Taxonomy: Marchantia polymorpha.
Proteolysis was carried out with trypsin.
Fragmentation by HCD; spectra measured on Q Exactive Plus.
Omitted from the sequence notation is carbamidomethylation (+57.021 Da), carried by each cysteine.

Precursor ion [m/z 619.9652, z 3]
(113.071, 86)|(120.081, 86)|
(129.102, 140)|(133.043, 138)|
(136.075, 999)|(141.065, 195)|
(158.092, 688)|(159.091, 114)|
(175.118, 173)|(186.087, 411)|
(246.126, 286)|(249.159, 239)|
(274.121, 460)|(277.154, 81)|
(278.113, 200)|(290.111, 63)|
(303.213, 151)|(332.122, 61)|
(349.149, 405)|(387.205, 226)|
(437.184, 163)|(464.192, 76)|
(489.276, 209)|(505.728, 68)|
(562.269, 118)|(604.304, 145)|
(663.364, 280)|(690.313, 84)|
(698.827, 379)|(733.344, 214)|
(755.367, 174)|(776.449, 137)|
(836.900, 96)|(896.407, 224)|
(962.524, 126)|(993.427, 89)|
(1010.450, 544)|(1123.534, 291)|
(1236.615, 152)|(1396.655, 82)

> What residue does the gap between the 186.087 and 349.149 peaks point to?
The match is tyrosine (Y): gap 163.062, residue mass 163.063.

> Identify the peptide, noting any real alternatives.
* NAYICLINYEDGEKR 0.99

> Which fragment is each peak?
133.043 is immonium C(cam) | 136.075 is immonium Y | 158.092 is a2 | 175.118 is y1 | 186.087 is b2 | 246.126 is int(IC-28) | 249.159 is int(YI-28) | 274.121 is int(IC) | 277.154 is int(YI) | 278.113 is int(NY) | 303.213 is y2 | 332.122 is b3-17 | 349.149 is b3 | 387.205 is int(ICL) | 437.184 is int(YIC) | 489.276 is y4 | 505.728 is y8^2 | 562.269 is y9^2 | 604.304 is y5 | 690.313 is y11-17^2 | 698.827 is y11^2 | 733.344 is y6 | 755.367 is y12^2 | 836.900 is y13^2 | 896.407 is y7 | 993.427 is y8-17 | 1010.450 is y8 | 1123.534 is y9 | 1236.615 is y10 | 1396.655 is y11

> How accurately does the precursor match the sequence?
Theoretical m/z = 619.9648, thus error = +0.6 ppm.

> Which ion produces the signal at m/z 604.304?
At m/z 604.304: y5, corresponding to the last 5 residues (DGEKR), charge 1+.